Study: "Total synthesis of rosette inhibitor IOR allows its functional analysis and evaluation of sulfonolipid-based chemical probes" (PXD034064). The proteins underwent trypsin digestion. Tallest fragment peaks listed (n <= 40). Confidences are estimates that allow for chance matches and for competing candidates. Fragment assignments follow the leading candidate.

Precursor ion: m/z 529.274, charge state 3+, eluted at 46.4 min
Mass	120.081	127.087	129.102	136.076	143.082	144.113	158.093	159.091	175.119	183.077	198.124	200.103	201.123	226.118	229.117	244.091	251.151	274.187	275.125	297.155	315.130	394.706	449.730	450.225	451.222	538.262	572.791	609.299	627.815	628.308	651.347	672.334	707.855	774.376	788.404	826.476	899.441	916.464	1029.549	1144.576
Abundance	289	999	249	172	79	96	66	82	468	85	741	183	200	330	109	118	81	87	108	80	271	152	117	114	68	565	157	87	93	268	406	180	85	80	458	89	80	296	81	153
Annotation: 175.119 y1 | 226.118 y3 2+ | 538.262 y4 | 651.347 y5 | 788.404 y6 | 394.706 y6 2+ | 916.464 y7 | 1029.549 y8 | 1144.576 y9 | 572.791 y9 2+ | 672.334 y11 2+ | 707.855 y12 2+ | 158.093 y1-NH3 | 899.441 y7-NH3 | 449.730 y7-H2O 2+ | 450.225 y7-NH3 2+ | 627.815 y10-H2O 2+ | 628.308 y10-NH3 2+ | 297.155 b3-NH3 | 144.113 a1 | 143.082 int AA | 200.103 int AQ | 201.123 int IS | 229.117 int DI | 244.091 int QD | 251.151 int HI | 315.130 int AQD | 120.081 immonium F
Putative IDs:
  K[Carbamyl]AAQDIQHISFER: 80%
  [Carbamyl]-KAAQDIQHISFER: 10%
Protein match: K Homology domain-containing protein (PTSG_00962, F2TY00)
Position in protein: 200-212
Protein's organism: Salpingoeca rosetta
Precursor neutral mass: 1584.800 Da